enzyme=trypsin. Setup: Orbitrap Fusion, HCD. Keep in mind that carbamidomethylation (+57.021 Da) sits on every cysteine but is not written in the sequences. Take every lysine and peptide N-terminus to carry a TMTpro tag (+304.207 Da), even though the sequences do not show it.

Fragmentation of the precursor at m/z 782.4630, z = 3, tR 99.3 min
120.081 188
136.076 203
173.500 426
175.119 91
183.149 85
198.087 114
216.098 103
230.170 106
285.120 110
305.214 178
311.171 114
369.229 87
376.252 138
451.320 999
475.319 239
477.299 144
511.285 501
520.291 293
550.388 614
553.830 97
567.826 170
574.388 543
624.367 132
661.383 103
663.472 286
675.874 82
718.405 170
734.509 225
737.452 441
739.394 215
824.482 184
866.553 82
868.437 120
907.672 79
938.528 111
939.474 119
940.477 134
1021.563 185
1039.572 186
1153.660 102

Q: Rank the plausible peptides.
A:
  AVVYSNTIQSIMAIVK - 0.99

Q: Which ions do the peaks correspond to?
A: 136.076 imm Y; 198.087 internal NT-H2O; 216.098 internal NT; 305.214 whole tag; 376.252 b1; 451.320 y1; 475.319 b2; 550.388 y2; 574.388 b3; 663.472 y3; 734.509 y4; 737.452 b4; 824.482 b5; 938.528 b6; 1021.563 b7-H2O; 1039.572 b7

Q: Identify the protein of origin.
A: Guanine nucleotide-binding protein G(i) subunit alpha-2 (Gnai2, P04897), residues 71 to 86.

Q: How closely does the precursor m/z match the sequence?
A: The theoretical m/z is 782.4635, which gives an error of -0.6 ppm.

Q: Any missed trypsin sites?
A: There are none.